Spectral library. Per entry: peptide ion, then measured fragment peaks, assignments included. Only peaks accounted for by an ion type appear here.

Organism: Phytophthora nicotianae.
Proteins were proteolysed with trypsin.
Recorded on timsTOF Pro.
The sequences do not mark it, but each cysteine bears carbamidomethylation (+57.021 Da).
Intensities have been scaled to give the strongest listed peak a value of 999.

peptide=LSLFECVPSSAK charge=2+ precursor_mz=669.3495
261.163 : 47 "int. LF";
296.200 : 88 "b3-H2O";
305.184 : 15 "y3";
314.208 : 65 "b3";
392.216 : 34 "y4";
433.282 : 60 "a4";
461.283 : 52 "b4";
471.260 : 29 "y5-H2O";
477.236 : 100 "int. SLFE";
489.269 : 625 "y5";
512.747 : 33 "y9++";
550.235 : 19 "int. LFEC";
569.286 : 29 "y10++";
588.335 : 131 "y6";
748.367 : 619 "y7";
849.429 : 37 "b7";
859.410 : 70 "y8-H2O";
877.411 : 999 "y8";
1006.453 : 47 "y9-H2O";
1024.482 : 873 "y9";
1137.561 : 283 "y10";
1224.605 : 251 "y11";
1337.684 : 598 "precursor"
Reliability: high, 99%

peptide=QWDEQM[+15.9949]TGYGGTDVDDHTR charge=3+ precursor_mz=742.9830
322.144 : 29 "y5++";
371.674 : 39 "y6++";
412.164 : 17 "b3-H2O";
413.231 : 20 "y3";
817.287 : 41 "b6-NH3";
826.340 : 35 "y15-NH3++";
857.375 : 73 "y7";
890.874 : 41 "y16-NH3++";
947.885 : 24 "y17-H2O++";
974.368 : 47 "b8-H2O";
1041.394 : 18 "y18-NH3++";
1072.468 : 50 "y10";
1235.518 : 20 "y11";
1292.559 : 66 "y12";
1370.532 : 12 "b12";
1393.574 : 180 "y13";
1912.787 : 236 "y17";
2226.898 : 999 "precursor"
Reliability: fairly high, 90%